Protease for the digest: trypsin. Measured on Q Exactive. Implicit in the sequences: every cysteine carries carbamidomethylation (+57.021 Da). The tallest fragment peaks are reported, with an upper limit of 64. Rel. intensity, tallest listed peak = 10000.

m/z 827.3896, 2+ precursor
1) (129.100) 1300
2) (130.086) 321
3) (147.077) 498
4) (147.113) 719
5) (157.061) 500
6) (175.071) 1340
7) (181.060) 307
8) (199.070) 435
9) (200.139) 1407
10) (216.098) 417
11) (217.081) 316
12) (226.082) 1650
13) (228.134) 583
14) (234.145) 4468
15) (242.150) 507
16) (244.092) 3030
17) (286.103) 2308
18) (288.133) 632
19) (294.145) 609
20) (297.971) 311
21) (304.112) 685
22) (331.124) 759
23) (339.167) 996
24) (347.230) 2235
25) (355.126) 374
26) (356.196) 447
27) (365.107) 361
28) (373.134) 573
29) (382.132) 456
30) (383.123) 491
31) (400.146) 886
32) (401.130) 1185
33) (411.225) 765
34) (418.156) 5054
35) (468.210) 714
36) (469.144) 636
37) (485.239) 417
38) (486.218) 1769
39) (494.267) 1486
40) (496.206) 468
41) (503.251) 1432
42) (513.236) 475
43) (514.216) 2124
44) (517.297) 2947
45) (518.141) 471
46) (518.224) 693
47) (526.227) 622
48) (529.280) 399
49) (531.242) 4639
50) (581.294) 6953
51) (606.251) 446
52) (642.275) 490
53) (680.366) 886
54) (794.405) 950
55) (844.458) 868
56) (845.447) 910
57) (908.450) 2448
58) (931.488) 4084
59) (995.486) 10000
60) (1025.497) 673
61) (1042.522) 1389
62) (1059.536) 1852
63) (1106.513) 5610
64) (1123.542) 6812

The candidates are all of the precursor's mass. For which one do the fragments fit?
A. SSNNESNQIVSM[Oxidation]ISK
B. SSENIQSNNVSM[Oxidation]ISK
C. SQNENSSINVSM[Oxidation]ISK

Best fit: B
A count of matched b and y ions gives 7 for A, 14 for B and 8 for C.

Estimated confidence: 99%
Interpreted peaks:
| m/z | ion |
|---|---|
| 147.11 | y1 |
| 234.15 | y2 |
| 347.23 | y3 |
| 494.27 | y4 |
| 581.29 | y5 |
| 680.37 | y6 |
| 794.41 | y7 |
| 908.45 | y8 |
| 995.49 | y9 |
| 1123.54 | y10 |
| 175.07 | b2 |
| 304.11 | b3 |
| 418.16 | b4 |
| 531.24 | b5 |
| 130.09 | y1-NH3 |
| 517.30 | y5-CH4SO |
| 844.46 | y8-CH4SO |
| 931.49 | y9-CH4SO |
| 1106.51 | y10-NH3 |
| 157.06 | b2-H2O |
| 286.10 | b3-H2O |
| 400.15 | b4-H2O |
| 401.13 | b4-NH3 |
| 513.24 | b5-H2O |
| 514.22 | b5-NH3 |
| 642.28 | b6-NH3 |
| 147.08 | a2 |
| 199.07 | int(SE-H2O) |
| 200.14 | int(NI-CO) |
| 216.10 | int(QS) |
| 217.08 | int(SE) |
| 226.08 | int(EN-H2O) |
| 228.13 | int(NI) |
| 242.15 | int(IQ) |
| 244.09 | int(EN) |
| 331.12 | int(SEN) |
| 356.20 | int(NIQ) |
| 485.24 | int(ENIQ) |